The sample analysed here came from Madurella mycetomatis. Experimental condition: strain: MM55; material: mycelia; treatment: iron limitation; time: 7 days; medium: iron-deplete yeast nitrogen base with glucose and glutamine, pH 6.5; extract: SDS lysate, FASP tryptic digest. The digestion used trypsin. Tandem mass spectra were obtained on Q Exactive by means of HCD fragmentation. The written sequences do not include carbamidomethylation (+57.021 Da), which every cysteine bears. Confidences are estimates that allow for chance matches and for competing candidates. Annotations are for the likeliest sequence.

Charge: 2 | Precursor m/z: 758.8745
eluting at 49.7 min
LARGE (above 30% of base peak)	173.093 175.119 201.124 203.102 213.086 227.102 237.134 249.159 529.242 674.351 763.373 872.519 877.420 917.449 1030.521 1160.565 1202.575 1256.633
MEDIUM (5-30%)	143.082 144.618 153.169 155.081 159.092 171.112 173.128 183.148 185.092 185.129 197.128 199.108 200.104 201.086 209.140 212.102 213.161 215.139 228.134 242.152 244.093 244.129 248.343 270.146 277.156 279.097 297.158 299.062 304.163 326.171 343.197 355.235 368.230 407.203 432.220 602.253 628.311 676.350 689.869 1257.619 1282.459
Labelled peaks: 1202.575 (y10) | 175.119 (y1) | 877.420 (y7) | 763.373 (y6) | 676.350 (y5) | 228.134 (b3) | 297.158 (b4-H2O)
Putative peptide: GGLSPDLNSMEQIR (90%)
Modified residues: none
Calculated mass: 1515.7351 Da
Mass error: -0.5 ppm
Intensity explained: 17%
Backbone bonds with an ion: 6 of 13
Source protein: Serine/threonine-protein phosphatase (MMYC01_208200, A0A175VXF3)
Neutral mass: 1515.734 Da